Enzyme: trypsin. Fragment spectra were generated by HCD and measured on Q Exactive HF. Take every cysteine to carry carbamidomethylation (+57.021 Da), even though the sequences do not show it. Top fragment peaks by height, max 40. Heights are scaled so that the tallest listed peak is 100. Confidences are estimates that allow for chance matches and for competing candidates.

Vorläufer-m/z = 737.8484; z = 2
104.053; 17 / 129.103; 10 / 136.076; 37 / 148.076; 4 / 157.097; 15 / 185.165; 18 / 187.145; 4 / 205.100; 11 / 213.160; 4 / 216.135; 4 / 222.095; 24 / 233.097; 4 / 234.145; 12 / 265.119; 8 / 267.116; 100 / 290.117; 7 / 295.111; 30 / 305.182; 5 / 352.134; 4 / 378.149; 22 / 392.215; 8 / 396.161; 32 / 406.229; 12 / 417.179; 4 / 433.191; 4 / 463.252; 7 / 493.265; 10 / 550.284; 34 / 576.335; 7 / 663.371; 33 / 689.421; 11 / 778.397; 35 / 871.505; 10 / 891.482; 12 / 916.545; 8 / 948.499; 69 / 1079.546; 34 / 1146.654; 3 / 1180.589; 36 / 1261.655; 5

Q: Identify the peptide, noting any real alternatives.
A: MYTMGLDIGSTASK (0.99)

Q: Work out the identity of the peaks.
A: 234.145 (y2), 305.182 (y3), 406.229 (y4), 493.265 (y5), 550.284 (y6), 663.371 (y7), 778.397 (y8), 891.482 (y9), 948.499 (y10), 1079.546 (y11), 1180.589 (y12), 295.111 (b2), 396.161 (b3), 129.103 (y1-H2O), 216.135 (y2-H2O), 378.149 (b3-H2O), 267.116 (a2), 205.100 (internal TM-CO), 233.097 (internal TM), 265.119 (internal YT), 290.117 (internal TMG), 417.179 (internal MGLD), 104.053 (imm. M), 136.076 (imm. Y)

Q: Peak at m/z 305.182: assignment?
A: The identity of the m/z 305.182 peak is y3: the last 3 residues (ASK), charge 1+.

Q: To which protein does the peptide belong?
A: 2-hydroxyisocaproyl-CoA dehydratase activator (hadI, Q5U925), residues 1 to 14.